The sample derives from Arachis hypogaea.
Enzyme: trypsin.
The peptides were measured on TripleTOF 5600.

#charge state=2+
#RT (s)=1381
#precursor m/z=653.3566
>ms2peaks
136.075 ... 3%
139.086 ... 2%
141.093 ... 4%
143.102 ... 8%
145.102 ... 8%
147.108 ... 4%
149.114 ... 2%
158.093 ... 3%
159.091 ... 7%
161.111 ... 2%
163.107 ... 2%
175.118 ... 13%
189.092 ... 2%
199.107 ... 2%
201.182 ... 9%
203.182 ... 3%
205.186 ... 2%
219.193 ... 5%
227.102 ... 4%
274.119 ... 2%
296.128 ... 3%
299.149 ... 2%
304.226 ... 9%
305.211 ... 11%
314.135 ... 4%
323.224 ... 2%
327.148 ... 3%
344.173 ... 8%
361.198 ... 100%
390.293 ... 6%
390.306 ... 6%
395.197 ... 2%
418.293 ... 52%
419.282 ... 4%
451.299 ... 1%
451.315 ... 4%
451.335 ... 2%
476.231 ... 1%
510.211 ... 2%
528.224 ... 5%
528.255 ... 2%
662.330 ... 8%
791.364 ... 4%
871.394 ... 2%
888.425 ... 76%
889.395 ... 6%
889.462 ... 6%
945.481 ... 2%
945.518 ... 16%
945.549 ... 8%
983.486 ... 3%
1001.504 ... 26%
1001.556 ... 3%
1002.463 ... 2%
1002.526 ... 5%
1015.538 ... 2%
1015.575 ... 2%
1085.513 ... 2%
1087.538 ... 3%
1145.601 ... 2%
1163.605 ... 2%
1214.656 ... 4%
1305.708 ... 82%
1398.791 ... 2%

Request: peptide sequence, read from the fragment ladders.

A neutral mass of 1304.699 Da follows from the precursor at m/z 653.3566 with charge 2+.

We read the y series from the C-terminus, starting from water plus a proton (19.018):
y1 175.118: +156.100 = R
y2 361.198: +186.080 = W
y3 476.231: +115.033 = D
y? 662.330: +186.099 = possibly W, or S + V (order not shown)
y? 791.364: +129.034 = E
y? 888.425: +97.061 = P
Final y -> MH+: 417.28 = L/I with the terminal +304.21

b series from the N-terminal end, starting value H+ (1.007):
b1 418.293: +417.286 = L/I with the terminal +304.21
b? 945.518: +527.225 = an unassigned stretch
Whole peptide (MH+, less water) minus the last b ion: 342.18 = possibly R + W (order not shown)

Result: [iTRAQ8plex]-LPE[186.099 Da]DWR, incomplete where a mass is shown. L is written for L/I.

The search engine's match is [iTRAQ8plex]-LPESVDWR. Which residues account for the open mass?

Gap 186.099 -> SV (186.100)
Its calculated mass is 1304.703 Da, and the precursor gives 1304.699.

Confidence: near certain, 99%
Annotated peaks: 158.093: y1-NH3, 159.091: imm(W), 175.118: y1, 199.107: internal PE-CO, 227.102: internal PE, 305.211: whole tag, 314.135: internal PES, 344.173: y2-NH3, 361.198: y2, 390.306: a1, 418.293: b1, 476.231: y3, 662.330: y5, 791.364: y6, 871.394: y7-NH3, 888.425: y7, 945.518: b6, 1305.708: prec